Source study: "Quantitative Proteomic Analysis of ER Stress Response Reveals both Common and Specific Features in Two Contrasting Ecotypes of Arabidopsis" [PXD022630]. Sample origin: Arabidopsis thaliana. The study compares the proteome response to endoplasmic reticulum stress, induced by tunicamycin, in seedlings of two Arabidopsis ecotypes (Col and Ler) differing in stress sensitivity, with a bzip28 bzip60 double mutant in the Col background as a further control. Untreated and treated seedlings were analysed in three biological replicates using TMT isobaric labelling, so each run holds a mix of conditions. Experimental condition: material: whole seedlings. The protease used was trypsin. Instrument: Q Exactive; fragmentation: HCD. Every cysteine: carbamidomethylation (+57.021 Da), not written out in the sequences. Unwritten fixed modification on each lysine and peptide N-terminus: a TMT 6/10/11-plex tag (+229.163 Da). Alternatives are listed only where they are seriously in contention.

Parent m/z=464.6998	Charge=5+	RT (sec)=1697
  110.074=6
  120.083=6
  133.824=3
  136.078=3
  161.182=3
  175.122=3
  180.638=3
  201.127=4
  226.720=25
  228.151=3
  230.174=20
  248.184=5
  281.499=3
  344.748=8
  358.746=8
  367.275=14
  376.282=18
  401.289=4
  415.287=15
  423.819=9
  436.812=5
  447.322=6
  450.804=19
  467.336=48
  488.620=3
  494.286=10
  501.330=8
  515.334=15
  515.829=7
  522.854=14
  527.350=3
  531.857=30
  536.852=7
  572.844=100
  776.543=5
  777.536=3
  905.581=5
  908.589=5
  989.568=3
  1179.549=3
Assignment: KELAEDIESLKK (very high, 99%)
Modified residues: only the fixed ones; Calculated monoisotopic mass: 2318.4232 Da; Precursor mass error: +16.9 ppm; Bond coverage: 10 of 11; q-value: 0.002; Neutral mass: 2318.463 Da
Fragment assignments: {"201.13": "SL internal", "230.17": "intact tag", "358.75": "b(2)^2+", "367.28": "y(2)^2+", "376.28": "y(1)", "415.29": "b(3)^2+", "423.82": "y(3)^2+", "450.80": "b(4)^2+", "467.34": "y(4)^2+", "515.33": "b(5)^2+", "515.83": "b(5)^2+ isotope", "522.85": "y(5)-H2O^2+", "531.86": "y(5)^2+", "572.84": "b(6)^2+"}